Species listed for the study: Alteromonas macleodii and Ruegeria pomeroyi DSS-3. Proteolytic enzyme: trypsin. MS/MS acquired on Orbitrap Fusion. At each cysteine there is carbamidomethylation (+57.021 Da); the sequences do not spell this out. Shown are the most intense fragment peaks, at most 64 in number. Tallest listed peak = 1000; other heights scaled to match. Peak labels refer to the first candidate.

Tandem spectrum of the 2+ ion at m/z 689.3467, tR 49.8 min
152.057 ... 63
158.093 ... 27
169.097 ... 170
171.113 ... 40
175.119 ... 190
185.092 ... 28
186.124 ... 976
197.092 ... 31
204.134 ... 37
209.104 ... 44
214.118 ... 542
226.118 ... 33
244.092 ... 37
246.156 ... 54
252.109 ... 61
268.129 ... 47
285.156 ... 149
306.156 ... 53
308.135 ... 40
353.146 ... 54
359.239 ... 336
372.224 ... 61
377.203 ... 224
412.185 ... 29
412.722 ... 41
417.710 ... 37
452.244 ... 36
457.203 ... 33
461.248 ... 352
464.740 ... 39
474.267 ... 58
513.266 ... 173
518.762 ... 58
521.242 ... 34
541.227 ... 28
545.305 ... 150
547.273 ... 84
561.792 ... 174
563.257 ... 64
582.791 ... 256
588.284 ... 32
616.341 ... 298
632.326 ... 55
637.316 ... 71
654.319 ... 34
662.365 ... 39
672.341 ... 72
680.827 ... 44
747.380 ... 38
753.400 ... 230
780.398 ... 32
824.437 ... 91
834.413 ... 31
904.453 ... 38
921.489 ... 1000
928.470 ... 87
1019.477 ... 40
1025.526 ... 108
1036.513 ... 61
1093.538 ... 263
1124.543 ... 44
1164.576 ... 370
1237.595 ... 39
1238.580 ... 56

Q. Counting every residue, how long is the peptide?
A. Residues: 14.

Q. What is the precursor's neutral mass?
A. The m/z less the proton mass (1.00728), all multiplied by 2, is 1376.679 Da.

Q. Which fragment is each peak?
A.
y1: 175.119
y2: 246.156
y3: 359.239
y4: 474.267
y5: 545.305
y6: 616.341
y7: 753.400
y7++: 377.203
y8: 824.437
y8++: 412.722
y9: 921.489
y9++: 461.248
y10: 1036.513
y10++: 518.762
y11: 1093.538
y11++: 547.273
y12: 1164.576
y12++: 582.791
y13++: 632.326
b2: 214.118
b3: 285.156
b5: 457.203
y1-NH3: 158.093
y9-H2O++: 452.244
b2-NH3: 197.092
b3-NH3: 268.129
a2: 186.124
parent-NH3++: 680.827
internal-PA: 169.097
internal-VA: 171.113
internal-AH: 209.104
internal-AGD: 244.092
internal-PAH: 306.156
internal-PAHAAD: 563.257

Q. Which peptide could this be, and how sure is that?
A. NVAGDPAHAADLAR
Reliability: 0.99
Competing matches: none in contention